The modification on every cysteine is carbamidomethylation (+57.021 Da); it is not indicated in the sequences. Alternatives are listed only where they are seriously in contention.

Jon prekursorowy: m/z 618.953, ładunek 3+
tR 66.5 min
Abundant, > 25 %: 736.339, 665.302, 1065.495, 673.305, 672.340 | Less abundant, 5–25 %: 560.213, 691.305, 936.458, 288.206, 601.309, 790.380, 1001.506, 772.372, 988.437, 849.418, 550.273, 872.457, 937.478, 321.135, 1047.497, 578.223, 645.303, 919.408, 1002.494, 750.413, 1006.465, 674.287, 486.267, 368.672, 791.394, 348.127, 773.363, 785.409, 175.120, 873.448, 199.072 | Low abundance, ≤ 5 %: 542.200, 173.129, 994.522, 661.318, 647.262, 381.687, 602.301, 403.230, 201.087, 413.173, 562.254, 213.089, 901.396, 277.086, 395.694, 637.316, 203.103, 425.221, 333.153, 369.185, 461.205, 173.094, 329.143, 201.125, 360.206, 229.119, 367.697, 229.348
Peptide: ETAEM(+15.99)LVESLADM(+15.99)DIR
Conf.: almost certain
Modified residues: oxidation on M5 and oxidation on M13; Molecular formula: C75H127N19O31S2; Calculated monoisotopic mass: 1853.8387 Da; Explained intensity: 76%; Cleavages seen: 11 of 15; Protein: Protein phosphatase 1 regulatory subunit 12B (Mbs, M9NEB2); Location: 256-271; Observed mass: 1853.837 Da
Peak assignments: 173.094: int. TA, 173.129: int. SL-CO, 175.120: y1, 201.125: int. SL, 203.103: a2, 213.089: b2-H2O, 229.119: int. VE, 288.206: y2, 333.153: y5++, 348.127: int. AEM(+15.99), 368.672: y6++, 403.230: y3, 413.173: b4-H2O, 425.221: y7++, 550.273: y4, 560.213: b5-H2O, 578.223: b5, 665.302: y5, 672.340: y6-CH4SO, 673.305: b6-H2O, 691.305: b6, 736.339: y6, 772.372: b7-H2O, 790.380: b7, 849.418: y7, 872.457: y8-CH4SO, 901.396: b8-H2O, 919.408: b8, 936.458: y8, 988.437: b9-H2O, 1001.506: y9-CH4SO, 1006.465: b9, 1047.497: y9-H2O, 1065.495: y9

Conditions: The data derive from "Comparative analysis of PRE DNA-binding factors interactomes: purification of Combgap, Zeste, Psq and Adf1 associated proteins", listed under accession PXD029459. The specimen is from Drosophila melanogaster. S2 nuclear extract immunoprecipitated with antibody-coupled protein A Sepharose, SDS elution, TCA precipitation, SDC reduction/alkylation, trypsin digestion, SDB-RPS StageTip cleanup; nanoLC C18 reverse phase, Orbitrap Fusion Lumos, DDA with HCD. Conditions of this sample: strain: S2 cells; material: nuclear extract; extract: immunoprecipitation eluate. The protease here was trypsin. Measured on Orbitrap Fusion Lumos.